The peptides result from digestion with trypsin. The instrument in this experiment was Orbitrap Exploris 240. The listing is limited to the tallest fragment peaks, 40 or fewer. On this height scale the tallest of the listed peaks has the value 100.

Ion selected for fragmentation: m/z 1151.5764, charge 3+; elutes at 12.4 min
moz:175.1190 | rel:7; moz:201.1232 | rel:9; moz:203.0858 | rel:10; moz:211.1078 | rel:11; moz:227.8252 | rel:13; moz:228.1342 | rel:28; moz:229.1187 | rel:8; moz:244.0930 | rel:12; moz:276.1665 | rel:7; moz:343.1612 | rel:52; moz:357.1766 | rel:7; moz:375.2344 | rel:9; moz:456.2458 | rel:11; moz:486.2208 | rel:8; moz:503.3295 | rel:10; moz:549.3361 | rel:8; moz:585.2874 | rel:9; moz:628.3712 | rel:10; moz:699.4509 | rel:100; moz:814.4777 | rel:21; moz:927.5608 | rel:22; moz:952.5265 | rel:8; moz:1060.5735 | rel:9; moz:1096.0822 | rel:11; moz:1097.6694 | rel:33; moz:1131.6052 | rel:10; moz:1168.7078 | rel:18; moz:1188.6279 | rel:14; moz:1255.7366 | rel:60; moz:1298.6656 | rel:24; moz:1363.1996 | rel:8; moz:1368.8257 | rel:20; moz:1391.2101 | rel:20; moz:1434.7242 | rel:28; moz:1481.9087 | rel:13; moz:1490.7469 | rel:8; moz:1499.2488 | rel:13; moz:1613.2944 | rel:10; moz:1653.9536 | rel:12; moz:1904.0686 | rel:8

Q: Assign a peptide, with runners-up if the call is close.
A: {"VQDLESGQGYNAATDSYGDLISAGIIDPVKVTR": 0.99}

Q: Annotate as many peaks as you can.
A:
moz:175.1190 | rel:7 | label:y1; moz:201.1232 | rel:9 | label:internal IS; moz:203.0858 | rel:10 | label:unassigned; moz:211.1078 | rel:11 | label:b2-NH3; moz:227.8252 | rel:13 | label:unassigned; moz:228.1342 | rel:28 | label:b2; moz:229.1187 | rel:8 | label:internal DL; moz:244.0930 | rel:12 | label:internal QD; moz:276.1665 | rel:7 | label:y2; moz:343.1612 | rel:52 | label:b3; moz:357.1766 | rel:7 | label:internal QDL; moz:375.2344 | rel:9 | label:y3; moz:456.2458 | rel:11 | label:b4; moz:486.2208 | rel:8 | label:internal QDLE; moz:503.3295 | rel:10 | label:y4; moz:549.3361 | rel:8 | label:y10++; moz:585.2874 | rel:9 | label:b5; moz:628.3712 | rel:10 | label:y12++; moz:699.4509 | rel:100 | label:y6; moz:814.4777 | rel:21 | label:y7; moz:927.5608 | rel:22 | label:y8; moz:952.5265 | rel:8 | label:y18++; moz:1060.5735 | rel:9 | label:y20++; moz:1096.0822 | rel:11 | label:y21++; moz:1097.6694 | rel:33 | label:y10; moz:1131.6052 | rel:10 | label:y22++; moz:1168.7078 | rel:18 | label:y11; moz:1188.6279 | rel:14 | label:y23++; moz:1255.7366 | rel:60 | label:y12; moz:1298.6656 | rel:24 | label:y25++; moz:1363.1996 | rel:8 | label:unassigned; moz:1368.8257 | rel:20 | label:y13; moz:1391.2101 | rel:20 | label:y27++; moz:1434.7242 | rel:28 | label:y28++; moz:1481.9087 | rel:13 | label:y14; moz:1490.7469 | rel:8 | label:unassigned; moz:1499.2488 | rel:13 | label:y29++; moz:1613.2944 | rel:10 | label:y31++; moz:1653.9536 | rel:12 | label:y16; moz:1904.0686 | rel:8 | label:unassigned

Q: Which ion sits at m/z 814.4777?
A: The ion y7 gives the peak at m/z 814.4777; it corresponds to the last 7 residues (DPVKVTR), charge 1+.